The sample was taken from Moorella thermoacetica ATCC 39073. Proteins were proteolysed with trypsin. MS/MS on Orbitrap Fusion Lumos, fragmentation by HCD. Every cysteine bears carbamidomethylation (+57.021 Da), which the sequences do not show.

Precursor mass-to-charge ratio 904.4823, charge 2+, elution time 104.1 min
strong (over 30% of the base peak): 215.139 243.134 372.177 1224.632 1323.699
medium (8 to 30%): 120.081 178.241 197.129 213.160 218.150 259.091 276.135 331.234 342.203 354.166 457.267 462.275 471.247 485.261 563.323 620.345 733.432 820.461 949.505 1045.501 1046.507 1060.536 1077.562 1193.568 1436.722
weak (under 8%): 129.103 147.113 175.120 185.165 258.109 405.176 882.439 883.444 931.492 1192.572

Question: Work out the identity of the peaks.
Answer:
147.11  y1 +K
218.15  y2 +A
331.23  y3 +L
462.28  y4 +M
563.32  y5 +T
620.35  y6 +G
733.43  y7 +L
820.46  y8 +S
949.51  y9 +E
1077.56  y10 +Q
1224.63  y11 +F
1323.70  y12 +V
243.13  b2 +LE
372.18  b3 +E
485.26  b4 +I
129.10  y1-H2O
931.49  y9-H2O
1060.54  y10-NH3
354.17  b3-H2O
215.14  a2
457.27  a4
185.17  internal-IV-CO
213.16  internal-IV
258.11  internal-QE
259.09  internal-EE
276.14  internal-FQ
342.20  internal-EIV
405.18  internal-FQE
471.25  internal-EEIV
120.08  immonium F

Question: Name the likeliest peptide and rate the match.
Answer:
1) LEEIVFQESLGTMLAK (confident)

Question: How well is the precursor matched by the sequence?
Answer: Using the theoretical m/z of 904.4791, one obtains an error of +3.5 ppm.

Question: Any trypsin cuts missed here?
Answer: Missed cleavages: none.

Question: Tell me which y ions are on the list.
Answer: y1, y2, y3, y4, y5, y6, y7, y8, y9, y10, y11 and y12.